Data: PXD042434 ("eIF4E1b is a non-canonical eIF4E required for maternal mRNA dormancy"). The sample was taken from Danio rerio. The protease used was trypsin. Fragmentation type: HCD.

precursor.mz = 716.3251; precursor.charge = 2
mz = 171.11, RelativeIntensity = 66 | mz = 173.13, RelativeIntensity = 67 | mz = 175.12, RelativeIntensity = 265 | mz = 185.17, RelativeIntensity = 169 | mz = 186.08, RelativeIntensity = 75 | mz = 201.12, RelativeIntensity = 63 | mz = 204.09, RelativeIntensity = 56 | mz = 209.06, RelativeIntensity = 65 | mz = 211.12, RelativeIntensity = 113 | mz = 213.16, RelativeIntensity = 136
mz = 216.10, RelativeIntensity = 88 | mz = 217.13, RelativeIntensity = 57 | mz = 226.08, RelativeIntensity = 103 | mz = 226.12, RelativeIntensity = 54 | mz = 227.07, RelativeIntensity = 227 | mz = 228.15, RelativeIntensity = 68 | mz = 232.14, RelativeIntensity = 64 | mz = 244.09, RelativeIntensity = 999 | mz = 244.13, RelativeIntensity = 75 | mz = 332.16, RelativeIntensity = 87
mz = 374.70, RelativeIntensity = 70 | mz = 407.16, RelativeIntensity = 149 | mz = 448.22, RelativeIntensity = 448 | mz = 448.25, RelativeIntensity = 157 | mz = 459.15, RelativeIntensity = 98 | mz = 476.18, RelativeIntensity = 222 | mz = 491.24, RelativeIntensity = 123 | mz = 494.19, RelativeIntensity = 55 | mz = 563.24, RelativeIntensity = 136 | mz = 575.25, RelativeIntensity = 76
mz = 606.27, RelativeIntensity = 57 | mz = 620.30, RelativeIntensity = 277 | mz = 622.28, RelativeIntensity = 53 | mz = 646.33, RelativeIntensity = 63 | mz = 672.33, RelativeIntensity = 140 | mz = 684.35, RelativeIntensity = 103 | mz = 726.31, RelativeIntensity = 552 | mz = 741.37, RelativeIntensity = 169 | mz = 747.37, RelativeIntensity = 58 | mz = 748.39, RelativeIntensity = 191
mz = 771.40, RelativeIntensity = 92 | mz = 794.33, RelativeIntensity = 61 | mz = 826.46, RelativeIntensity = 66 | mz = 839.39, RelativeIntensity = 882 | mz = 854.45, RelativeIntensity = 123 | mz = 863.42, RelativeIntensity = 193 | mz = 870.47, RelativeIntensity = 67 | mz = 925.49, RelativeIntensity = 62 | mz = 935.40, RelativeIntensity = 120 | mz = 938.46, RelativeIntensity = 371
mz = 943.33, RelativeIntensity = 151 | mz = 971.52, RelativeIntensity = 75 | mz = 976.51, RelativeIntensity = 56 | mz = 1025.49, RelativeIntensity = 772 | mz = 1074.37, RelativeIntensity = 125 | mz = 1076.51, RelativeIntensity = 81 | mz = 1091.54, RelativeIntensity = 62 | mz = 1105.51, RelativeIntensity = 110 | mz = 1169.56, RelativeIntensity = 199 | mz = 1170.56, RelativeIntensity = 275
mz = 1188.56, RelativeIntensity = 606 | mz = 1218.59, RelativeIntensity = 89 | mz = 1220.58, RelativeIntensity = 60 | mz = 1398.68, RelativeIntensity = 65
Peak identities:
175.12: y1 +R
448.22: y4 +SGE
563.24: y5 +D
726.31: y6 +Y
839.39: y7 +I
938.46: y8 +V
1025.49: y9 +S
1188.56: y10 +Y
244.09: b2 +DQ
407.16: b3 +Y
494.19: b4 +S
226.08: b2-H2O
227.07: b2-NH3
476.18: b4-H2O
575.25: b5-H2O
216.10: a2
185.17: internal VI-CO
213.16: internal VI
First choice: DQYSVIYDSGER 0.99
Precursor mass error: +3.0 ppm | Intensity explained: 58% | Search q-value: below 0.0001 | Source protein: Eukaryotic translation initiation factor 3 subunit B (eif3ba, X1WET9) | Taxon: Danio rerio | Measured neutral mass: 1430.636 Da
Probably co-isolated: ARPFPDGLAEDIDKGDVSSR [z=3] - b2 228.15, y4 448.25, y6 620.30, b6 684.35, b7 741.37, y7 748.39, b8 854.45, y8 863.42, b9 925.49, y9 976.51, y10 1091.54, b11 1169.56, y11 1220.58